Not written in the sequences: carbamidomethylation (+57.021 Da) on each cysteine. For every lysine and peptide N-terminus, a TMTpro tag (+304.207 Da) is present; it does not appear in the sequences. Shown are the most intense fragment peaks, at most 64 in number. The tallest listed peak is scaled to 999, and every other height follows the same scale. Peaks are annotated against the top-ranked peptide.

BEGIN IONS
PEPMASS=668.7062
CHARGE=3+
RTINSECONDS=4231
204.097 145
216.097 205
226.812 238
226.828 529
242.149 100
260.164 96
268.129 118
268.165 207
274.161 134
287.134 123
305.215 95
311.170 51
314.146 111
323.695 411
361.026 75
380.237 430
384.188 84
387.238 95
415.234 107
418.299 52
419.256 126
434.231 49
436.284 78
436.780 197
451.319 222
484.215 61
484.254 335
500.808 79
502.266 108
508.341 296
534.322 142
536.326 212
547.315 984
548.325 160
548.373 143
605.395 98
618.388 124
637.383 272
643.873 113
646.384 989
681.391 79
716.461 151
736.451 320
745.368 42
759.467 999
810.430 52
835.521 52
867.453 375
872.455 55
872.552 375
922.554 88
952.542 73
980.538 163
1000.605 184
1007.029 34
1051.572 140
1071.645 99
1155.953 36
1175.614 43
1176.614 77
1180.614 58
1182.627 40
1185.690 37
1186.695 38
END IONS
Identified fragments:
- 204.097: y2 +AN
- 419.256: b1 +N
- 547.315: b2 +Q
- 646.384: b3 +V
- 759.467: b4 +L
- 872.552: b5 +L
- 1000.605: b6 +Q
- 1071.645: b7 +A
- 1185.690: b8 +N
- 314.146: y3-H2O
- 618.388: a3
- 287.134: int. ANT
- 305.215: whole tag
- 1186.695: b8 13C
Leading candidate: NQVLLQANTSVLSQAN
ID confidence: 99%
Also possible: none in contention
PTMs: only the fixed ones; Molecular formula: C79[13C]7H147N23[15N]2O29; Precursor mass error: -0.2 ppm; Matched intensity: 38%; Bond coverage: 9 of 15; Observed mass: 2003.097 Da; Specificity: one end was not made by the enzyme; Stretches of unproven order: T9-Q14, A15-N16

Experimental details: The protease used was trypsin. The spectra were recorded on Orbitrap Fusion Lumos.